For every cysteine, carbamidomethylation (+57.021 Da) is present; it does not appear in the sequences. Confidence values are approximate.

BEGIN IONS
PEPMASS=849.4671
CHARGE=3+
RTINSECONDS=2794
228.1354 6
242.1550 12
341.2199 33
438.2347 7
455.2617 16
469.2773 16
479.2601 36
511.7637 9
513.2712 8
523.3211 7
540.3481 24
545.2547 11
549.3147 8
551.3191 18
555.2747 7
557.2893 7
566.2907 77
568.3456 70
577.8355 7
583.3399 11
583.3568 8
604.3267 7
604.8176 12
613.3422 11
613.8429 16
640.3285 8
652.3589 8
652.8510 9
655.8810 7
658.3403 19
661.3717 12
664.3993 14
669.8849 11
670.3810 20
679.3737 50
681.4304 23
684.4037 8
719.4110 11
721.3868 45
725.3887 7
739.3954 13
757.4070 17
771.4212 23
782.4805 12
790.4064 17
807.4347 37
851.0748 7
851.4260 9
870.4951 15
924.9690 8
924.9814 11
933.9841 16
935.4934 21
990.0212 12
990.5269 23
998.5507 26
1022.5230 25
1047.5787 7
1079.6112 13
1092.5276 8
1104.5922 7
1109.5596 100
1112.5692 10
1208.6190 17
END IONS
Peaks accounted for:
ion	m/z
internal-NI	228.1354
b4	341.2199
b5-NH3	438.2347
b5	455.2617
y4	479.2601
y9 2+	511.7637
a6	540.3481
b6-NH3	551.3191
y10 2+	555.2747
y5	566.2907
b6	568.3456
y11 2+	604.8176
y12-H2O 2+	652.3589
y12-NH3 2+	652.8510
b7-NH3	664.3993
y6	679.3737
b7	681.4304
y13 2+	725.3887
b8	782.4805
y7-NH3	790.4064
y7	807.4347
y17-NH3 2+	924.9690
y8	935.4934
y18 2+	990.0212
y18 2+ isotope	990.5269
b10	998.5507
y9	1022.5230
b11-H2O	1079.6112
y10-NH3	1092.5276
y10	1109.5596
y11	1208.6190
Candidate sequences:
* GAIVNIITESVQLVSSQQLSGFQK (near certain, 99%)
Modified residues: none; Molecular formula: C112H188N30O37; Cleavages seen: 15 of 23; Residues the ladder does not order: G1-V4, E9-S10, Q12-L13, G21-K24

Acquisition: In terms of species, the sample is from Flavobacterium sp. F52. The sample: strain: DSM2064 (UW101); material: whole cells; medium: minimal A medium with xyloglucan. The protein sample was treated with trypsin for digestion. Instrument: Orbitrap Fusion.